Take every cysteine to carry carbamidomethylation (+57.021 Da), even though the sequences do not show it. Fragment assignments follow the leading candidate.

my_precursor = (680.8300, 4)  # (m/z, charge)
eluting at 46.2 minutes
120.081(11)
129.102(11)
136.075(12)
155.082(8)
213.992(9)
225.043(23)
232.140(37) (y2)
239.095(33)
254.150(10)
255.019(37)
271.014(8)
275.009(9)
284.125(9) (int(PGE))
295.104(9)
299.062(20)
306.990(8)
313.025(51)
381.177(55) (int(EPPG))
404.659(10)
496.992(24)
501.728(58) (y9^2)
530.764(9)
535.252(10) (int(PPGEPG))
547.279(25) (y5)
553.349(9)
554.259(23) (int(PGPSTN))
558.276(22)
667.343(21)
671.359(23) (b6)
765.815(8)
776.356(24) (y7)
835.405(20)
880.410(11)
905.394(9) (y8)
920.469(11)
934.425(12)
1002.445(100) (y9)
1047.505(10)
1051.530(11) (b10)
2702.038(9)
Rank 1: LLDSLEPPGEPGPSTNIPENDTVDGR via the M+1 peak, probability 0.75; or LLDSLEPPGEPGPSTN[Deamidated]IPENDTVDGR, probability 0.15
Protein's organism: Homo sapiens

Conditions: The sample under study is from Homo sapiens. The digest was prepared with trypsin. Fragmentation method: HCD.